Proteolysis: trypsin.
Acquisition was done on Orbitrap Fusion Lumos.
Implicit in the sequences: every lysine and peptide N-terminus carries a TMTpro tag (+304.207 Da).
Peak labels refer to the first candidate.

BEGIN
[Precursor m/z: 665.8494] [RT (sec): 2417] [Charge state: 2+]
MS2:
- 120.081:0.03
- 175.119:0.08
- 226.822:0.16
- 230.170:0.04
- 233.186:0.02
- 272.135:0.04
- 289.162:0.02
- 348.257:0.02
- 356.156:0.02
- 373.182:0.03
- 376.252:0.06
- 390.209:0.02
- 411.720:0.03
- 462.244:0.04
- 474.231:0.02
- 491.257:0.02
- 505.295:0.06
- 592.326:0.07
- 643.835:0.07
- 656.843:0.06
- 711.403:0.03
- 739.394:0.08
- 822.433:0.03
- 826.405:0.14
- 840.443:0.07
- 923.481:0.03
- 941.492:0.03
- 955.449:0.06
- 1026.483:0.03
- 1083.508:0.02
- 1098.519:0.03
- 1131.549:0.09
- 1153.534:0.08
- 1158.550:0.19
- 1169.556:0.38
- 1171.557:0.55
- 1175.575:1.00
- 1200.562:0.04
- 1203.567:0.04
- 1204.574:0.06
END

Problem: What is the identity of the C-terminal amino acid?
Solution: Arginine (R).

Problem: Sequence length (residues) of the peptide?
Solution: 9 residues in total.

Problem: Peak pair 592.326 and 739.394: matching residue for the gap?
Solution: Spacing 147.068 -> phenylalanine (F), residue mass 147.068.

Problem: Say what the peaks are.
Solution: 120.08: immonium F, 175.12: y1, 272.14: y2-NH3, 289.16: y2, 348.26: a1, 373.18: y3-NH3, 376.25: b1, 390.21: y3, 474.23: y4-NH3, 491.26: y4, 505.30: b2, 592.33: b3, 656.84: p-H2O++, 711.40: a4, 739.39: b4, 822.43: b5-H2O, 826.41: y7, 840.44: b5, 923.48: b6-H2O, 941.49: b6, 955.45: y8

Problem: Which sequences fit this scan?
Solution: AESFTTTNR
Posterior probability: 99%

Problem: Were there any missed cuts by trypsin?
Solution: Zero.

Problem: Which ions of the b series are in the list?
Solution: b1, b2, b3, b4, b5 and b6.

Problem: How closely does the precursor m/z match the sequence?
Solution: Compared with the calculated m/z (665.8497), the error amounts to -0.5 ppm.

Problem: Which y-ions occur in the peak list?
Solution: y1, y2, y3, y4, y7 and y8.